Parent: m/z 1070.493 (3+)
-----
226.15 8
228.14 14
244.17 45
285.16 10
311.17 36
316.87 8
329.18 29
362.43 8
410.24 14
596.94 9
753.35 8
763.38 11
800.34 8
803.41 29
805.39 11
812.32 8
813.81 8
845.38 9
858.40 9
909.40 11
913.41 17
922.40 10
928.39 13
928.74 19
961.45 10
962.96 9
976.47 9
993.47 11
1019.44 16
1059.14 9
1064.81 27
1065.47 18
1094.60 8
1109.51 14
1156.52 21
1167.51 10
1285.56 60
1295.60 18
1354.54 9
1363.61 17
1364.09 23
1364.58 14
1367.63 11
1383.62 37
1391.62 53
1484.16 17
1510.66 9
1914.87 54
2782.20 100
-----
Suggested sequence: INTVGPTGHDSTDAHGQHVEYTEYNNQPK
Match confidence: good
Modified residues: none
Chemical formula: C136H201N41O50
Monoisotopic mass: 3208.4446 Da
Backbone bonds with an ion: 12 of 28
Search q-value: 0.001
Taxon: Danio rerio
Neutral mass: 3208.457 Da
Ions assigned:
-----
226.15 8 "y2-H2O"
228.14 14 "b2"
244.17 45 "y2"
285.16 10 "n/a"
311.17 36 "b3-H2O"
316.87 8 "n/a"
329.18 29 "b3"
362.43 8 "n/a"
410.24 14 "b4-H2O"
596.94 9 "n/a"
753.35 8 "n/a"
763.38 11 "y6"
800.34 8 "n/a"
803.41 29 "n/a"
805.39 11 "n/a"
812.32 8 "n/a"
813.81 8 "n/a"
845.38 9 "y14-NH3++"
858.40 9 "n/a"
909.40 11 "n/a"
913.41 17 "b18++"
922.40 10 "y15++"
928.39 13 "n/a"
928.74 19 "n/a"
961.45 10 "n/a"
962.96 9 "b19++"
976.47 9 "n/a"
993.47 11 "y8"
1019.44 16 "n/a"
1059.14 9 "n/a"
1064.81 27 "precursor-NH3+++"
1065.47 18 "n/a"
1094.60 8 "n/a"
1109.51 14 "y19++"
1156.52 21 "y9"
1167.51 10 "n/a"
1285.56 60 "y10"
1295.60 18 "b13"
1354.54 9 "n/a"
1363.61 17 "n/a"
1364.09 23 "n/a"
1364.58 14 "n/a"
1367.63 11 "y11-NH3"
1383.62 37 "n/a"
1391.62 53 "y25++"
1484.16 17 "n/a"
1510.66 9 "n/a"
1914.87 54 "y16"
2782.20 100 "y25"
-----

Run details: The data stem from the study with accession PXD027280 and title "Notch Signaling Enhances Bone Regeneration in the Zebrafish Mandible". Material from Danio rerio was analysed. Conditions of this sample: material: regenerating mandible tissue. Protein digestion was performed with trypsin. What were the spectra measured on? Q Exactive HF. Note that fragments of known charge are reported as if singly charged.